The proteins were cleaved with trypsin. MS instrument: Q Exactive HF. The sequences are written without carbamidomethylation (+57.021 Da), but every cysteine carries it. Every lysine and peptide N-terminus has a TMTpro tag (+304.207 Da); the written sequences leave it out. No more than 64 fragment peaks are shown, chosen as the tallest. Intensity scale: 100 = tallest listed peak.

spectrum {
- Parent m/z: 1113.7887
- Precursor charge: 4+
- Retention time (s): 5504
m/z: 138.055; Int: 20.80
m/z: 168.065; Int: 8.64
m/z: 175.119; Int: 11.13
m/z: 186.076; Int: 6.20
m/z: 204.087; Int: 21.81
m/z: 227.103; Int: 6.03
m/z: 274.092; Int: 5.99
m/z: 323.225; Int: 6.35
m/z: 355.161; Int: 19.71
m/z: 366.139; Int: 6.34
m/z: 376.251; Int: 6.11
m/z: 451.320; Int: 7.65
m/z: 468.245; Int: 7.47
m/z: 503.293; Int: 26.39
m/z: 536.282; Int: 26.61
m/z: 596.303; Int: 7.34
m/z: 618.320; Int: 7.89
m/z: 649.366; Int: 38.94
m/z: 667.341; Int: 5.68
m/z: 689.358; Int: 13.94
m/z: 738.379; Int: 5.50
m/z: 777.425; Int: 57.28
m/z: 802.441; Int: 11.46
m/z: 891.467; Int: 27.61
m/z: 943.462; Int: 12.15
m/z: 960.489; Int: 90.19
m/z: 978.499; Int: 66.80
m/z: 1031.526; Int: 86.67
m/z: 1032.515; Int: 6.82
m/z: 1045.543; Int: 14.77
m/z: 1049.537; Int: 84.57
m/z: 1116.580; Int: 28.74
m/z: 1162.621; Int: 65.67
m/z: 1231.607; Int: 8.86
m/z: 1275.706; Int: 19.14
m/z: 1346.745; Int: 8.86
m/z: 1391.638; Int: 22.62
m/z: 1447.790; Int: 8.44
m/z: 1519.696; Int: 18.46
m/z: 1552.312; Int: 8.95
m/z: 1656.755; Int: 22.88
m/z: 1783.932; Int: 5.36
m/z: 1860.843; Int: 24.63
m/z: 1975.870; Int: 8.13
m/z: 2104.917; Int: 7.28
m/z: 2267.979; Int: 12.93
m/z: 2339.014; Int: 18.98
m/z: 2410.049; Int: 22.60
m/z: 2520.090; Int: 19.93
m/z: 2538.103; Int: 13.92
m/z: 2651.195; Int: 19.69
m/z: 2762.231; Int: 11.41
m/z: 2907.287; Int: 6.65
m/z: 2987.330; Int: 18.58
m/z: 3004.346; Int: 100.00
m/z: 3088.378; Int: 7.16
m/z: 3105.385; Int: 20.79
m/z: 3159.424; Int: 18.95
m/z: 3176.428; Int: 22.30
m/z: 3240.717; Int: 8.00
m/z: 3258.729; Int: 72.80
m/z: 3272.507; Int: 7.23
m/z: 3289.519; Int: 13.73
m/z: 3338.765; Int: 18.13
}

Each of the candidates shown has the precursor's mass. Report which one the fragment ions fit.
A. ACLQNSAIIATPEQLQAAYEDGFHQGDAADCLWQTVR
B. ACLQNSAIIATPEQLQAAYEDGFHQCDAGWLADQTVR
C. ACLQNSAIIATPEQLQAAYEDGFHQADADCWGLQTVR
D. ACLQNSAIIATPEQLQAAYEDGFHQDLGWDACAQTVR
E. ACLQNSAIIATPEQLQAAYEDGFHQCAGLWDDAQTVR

Best fit: B

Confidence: 99%
What each peak is:
- y1, 175.12
- int(PE), 227.10
- int(PEQ), 355.16
- b1, 376.25
- int(PEQL), 468.25
- y4, 503.29
- b2, 536.28
- int(PEQLQ), 596.30
- y5, 618.32
- b3, 649.37
- int(PEQLQA), 667.34
- y6, 689.36
- b4, 777.43
- y7, 802.44
- b5, 891.47
- b6-H2O, 960.49
- b6, 978.50
- b7-H2O, 1031.53
- b7-NH3, 1032.52
- y9, 1045.54
- b7, 1049.54
- y10, 1116.58
- b8, 1162.62
- y11, 1231.61
- b9, 1275.71
- b10, 1346.75
- y12, 1391.64
- b11, 1447.79
- y13, 1519.70
- y14, 1656.76
- b14-H2O, 1783.93
- y16, 1860.84
- y17, 1975.87
- y18, 2104.92
- y19, 2267.98
- y20, 2339.01
- y21, 2410.05
- y22-H2O, 2520.09
- y22, 2538.10
- y23, 2651.20
- y24-NH3, 2762.23
- y26-H2O, 2987.33
- y27-H2O, 3088.38
- y28-H2O, 3159.42
- y29-H2O, 3272.51